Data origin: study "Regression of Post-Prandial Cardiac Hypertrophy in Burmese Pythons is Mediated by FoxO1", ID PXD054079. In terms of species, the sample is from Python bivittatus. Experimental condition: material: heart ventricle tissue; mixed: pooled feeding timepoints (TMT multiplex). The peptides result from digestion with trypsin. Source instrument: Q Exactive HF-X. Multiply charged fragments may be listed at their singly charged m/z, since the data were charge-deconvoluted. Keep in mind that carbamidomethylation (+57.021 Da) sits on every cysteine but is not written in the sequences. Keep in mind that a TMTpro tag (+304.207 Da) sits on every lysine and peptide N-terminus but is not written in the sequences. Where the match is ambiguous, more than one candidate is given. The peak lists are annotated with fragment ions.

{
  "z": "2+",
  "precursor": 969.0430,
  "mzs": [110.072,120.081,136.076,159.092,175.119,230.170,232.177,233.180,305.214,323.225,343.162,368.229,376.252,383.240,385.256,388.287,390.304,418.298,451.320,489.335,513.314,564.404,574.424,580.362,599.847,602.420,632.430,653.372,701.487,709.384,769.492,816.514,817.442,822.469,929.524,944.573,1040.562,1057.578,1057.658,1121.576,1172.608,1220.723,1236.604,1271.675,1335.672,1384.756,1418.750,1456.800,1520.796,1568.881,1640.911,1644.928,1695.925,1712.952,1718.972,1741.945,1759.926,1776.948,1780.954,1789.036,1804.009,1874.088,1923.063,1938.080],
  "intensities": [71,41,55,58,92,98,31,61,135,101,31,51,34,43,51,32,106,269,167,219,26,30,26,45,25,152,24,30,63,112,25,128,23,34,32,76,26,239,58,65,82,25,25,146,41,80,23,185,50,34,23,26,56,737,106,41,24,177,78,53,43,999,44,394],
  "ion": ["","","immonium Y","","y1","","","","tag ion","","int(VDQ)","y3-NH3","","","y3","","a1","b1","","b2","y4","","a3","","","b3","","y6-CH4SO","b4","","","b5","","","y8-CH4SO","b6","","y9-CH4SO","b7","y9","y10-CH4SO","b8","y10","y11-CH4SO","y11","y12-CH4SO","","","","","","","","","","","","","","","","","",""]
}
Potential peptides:
#1 LAIVDQLYGM[Oxidation]QPLR (very strong)
Formula: C81[13C]7H146N20[15N]2O24S
Bonds covered: 11 of 13
Residues the ladder does not order: G9-M10, P12-L13